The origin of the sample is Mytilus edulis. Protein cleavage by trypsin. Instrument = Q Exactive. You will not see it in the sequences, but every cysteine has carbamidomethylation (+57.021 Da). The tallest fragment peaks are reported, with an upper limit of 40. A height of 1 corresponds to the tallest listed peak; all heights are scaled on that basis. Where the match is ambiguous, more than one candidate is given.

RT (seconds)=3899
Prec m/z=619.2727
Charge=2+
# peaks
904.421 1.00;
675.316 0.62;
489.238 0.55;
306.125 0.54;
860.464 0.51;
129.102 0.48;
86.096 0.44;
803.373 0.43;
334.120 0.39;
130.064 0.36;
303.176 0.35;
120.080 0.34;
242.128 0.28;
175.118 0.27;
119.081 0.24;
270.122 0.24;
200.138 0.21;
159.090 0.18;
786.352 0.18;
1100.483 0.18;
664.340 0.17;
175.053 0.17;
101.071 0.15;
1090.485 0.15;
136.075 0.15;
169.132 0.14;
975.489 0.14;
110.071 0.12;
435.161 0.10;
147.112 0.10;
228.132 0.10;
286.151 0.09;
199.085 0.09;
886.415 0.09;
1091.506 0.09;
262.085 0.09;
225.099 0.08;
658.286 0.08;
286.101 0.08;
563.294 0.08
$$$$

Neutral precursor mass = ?
Subtract 1.00728 from the m/z and multiply the result by 2: 1236.531 Da.

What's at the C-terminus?
R, arginine.

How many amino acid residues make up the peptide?
It contains 9 residues.

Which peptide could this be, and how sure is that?
M(+15.99)WTQWGEQR
Assignment confidence: confident, 99%

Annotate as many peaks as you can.
* 101.071 = imm. Q
* 159.090 = imm. W
* 175.118 = y1
* 270.122 = b2-CH4SO
* 286.151 = y2-NH3
* 303.176 = y2
* 306.125 = a2
* 334.120 = b2
* 489.238 = y4
* 658.286 = y5-NH3
* 675.316 = y5
* 786.352 = y6-NH3
* 803.373 = y6
* 886.415 = y7-H2O
* 904.421 = y7

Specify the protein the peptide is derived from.
ERV29 (MEDL_10644, A0A8S3QGC0), residues 45 to 53; it is shared, with other genes numbering 2.

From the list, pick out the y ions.
y1, y2, y4, y5, y6 and y7.

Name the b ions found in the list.
b2.

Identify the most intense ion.
m/z 904.421 is assigned as y7, that is, the last 7 residues (TQWGEQR), charge 1+.